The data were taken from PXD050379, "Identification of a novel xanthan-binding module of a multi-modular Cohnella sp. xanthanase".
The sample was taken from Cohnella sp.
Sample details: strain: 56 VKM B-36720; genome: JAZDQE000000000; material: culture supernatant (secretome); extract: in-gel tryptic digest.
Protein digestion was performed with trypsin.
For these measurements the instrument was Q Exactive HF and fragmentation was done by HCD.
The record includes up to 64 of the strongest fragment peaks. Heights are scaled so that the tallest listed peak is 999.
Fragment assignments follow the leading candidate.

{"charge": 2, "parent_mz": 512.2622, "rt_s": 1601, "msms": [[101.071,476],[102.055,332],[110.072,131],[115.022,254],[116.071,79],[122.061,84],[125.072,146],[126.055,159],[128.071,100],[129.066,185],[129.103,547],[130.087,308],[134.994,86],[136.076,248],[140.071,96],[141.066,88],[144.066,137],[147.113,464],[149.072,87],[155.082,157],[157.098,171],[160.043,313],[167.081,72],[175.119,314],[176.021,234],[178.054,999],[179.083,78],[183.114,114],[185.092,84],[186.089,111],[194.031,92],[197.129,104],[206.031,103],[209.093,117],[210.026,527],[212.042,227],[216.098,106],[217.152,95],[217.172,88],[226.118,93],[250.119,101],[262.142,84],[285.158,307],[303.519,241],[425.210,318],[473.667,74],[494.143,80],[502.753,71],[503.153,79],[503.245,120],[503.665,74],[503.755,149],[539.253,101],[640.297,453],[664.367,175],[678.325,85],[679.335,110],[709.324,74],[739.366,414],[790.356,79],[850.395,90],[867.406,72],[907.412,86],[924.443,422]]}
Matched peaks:
147.113,y(1)
262.142,y(2)
425.210,y(3)
539.253,y(4)
640.297,y(5)
739.366,y(6)
924.443,y(8)
157.098,b(2)
285.158,b(3)
130.087,y(1)-NH3
850.395,y(7)-NH3
907.412,y(8)-NH3
129.103,a(2)
503.245,prec-H2O++
503.755,prec-NH3++
101.071,imm(Q)
136.076,imm(Y)
Assignment: VGQVTNYDK (prob. 99%)
Mods: none
Molecular formula: C44H70N12O16
Precursor mass error: +6.4 ppm
Backbone bonds with an ion: 8 of 8
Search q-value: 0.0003
Neutral mass: 1022.510 Da
Order not shown by the fragments: none